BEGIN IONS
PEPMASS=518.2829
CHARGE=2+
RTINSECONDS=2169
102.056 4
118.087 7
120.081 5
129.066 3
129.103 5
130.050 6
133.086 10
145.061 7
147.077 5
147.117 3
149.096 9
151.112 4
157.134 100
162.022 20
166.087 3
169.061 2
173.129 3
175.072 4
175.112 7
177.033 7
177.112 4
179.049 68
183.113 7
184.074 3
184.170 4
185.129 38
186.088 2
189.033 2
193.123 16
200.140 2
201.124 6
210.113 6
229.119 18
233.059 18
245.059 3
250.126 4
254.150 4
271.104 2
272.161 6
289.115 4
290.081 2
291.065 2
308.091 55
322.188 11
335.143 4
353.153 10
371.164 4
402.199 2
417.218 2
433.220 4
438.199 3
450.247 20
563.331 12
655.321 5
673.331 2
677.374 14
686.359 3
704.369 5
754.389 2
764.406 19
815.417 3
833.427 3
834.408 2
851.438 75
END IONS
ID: ALSSNIQRF - 0.99
PTMs: none
Elemental formula: C45H74N14O14
Calculated monoisotopic mass: 1034.5509 Da
Error: +0.3 ppm
Bonds covered: 7 of 8
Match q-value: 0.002
Neutral mass: 1034.551 Da
Order not shown by the fragments: A1-L2
Marked peaks:
m/z 120.08: imm F
m/z 147.08: internal SS-28
m/z 157.13: a2
m/z 166.09: y1
m/z 173.13: internal LS-28
m/z 175.07: internal SS
m/z 183.11: internal LS-18
m/z 185.13: b2
m/z 201.12: internal LS
m/z 254.15: b3-18
m/z 271.10: internal SSN-18
m/z 272.16: b3
m/z 289.12: internal SSN
m/z 322.19: y2
m/z 402.20: internal LSSN
m/z 417.22: y7-18^2
m/z 433.22: y3-17
m/z 450.25: y3
m/z 563.33: y4
m/z 677.37: y5
m/z 764.41: y6
m/z 833.43: y7-18
m/z 834.41: y7-17
m/z 851.44: y7

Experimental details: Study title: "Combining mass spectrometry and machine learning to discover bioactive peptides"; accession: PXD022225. Sample from Mus musculus. Conditions of this sample: material: liver; strain: C57BL/KS; genotype: Lepr db/+; health: lean control; time: age 15 weeks. There was no protease digestion in this experiment. Fragmentation used: HCD.